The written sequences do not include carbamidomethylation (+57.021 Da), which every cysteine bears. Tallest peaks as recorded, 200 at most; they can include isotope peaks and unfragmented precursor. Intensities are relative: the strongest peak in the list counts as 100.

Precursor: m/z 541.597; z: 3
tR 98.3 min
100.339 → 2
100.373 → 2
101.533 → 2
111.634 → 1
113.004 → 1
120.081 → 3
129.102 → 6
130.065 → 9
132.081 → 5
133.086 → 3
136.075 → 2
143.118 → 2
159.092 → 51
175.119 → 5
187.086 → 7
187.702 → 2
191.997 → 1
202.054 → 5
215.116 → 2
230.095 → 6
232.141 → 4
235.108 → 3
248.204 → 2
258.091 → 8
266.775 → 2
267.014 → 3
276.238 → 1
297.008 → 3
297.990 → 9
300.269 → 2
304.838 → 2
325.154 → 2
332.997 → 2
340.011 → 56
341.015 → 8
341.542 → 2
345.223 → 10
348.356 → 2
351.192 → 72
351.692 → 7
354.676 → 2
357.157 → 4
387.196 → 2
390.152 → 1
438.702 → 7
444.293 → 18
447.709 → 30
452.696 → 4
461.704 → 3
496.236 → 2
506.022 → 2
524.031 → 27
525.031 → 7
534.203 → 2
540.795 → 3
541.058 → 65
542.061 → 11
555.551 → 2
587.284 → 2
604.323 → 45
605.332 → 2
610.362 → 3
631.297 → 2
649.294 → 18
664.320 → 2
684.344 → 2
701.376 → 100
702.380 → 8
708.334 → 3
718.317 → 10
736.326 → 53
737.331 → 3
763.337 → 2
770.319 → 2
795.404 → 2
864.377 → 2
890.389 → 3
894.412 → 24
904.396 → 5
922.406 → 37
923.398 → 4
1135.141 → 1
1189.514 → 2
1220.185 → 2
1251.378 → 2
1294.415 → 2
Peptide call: TERFDSWPCVLGR (confidence 99%)
Modified residues: only the fixed ones | Calculated mass: 1621.7671 Da | Backbone bonds with an ion: 9 of 12 | Source protein: Butyrophilin subfamily 1 member A1 (BTN1A1, Q13410) | Taxon: Homo sapiens | Measured neutral mass: 1621.769 Da | Residues whose order the peaks leave open: T1-R3, F4-D5
Marked peaks: 120.08 (imm(F)); 159.09 (imm(W)); 175.12 (y1); 215.12 (y2-NH3); 230.10 (internal PC-CO); 232.14 (y2); 258.09 (internal PC); 325.15 (b5²⁺); 345.22 (y3); 351.19 (y6²⁺); 351.69 (y6²⁺ iso1); 357.16 (internal PCV); 387.20 (b3); 444.29 (y4); 452.70 (b7-H2O²⁺); 461.70 (b7²⁺); 604.32 (y5); 605.33 (y5 iso1); 649.29 (b5); 684.34 (y6-NH3); 701.38 (y6); 702.38 (y6 iso1); 708.33 (a6); 718.32 (b6-H2O); 736.33 (b6); 737.33 (b6 iso1); 894.41 (a7); 904.40 (b7-H2O); 922.41 (b7)

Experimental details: Sample species: Homo sapiens. The digesting enzyme was trypsin. MS/MS fragmentation: HCD.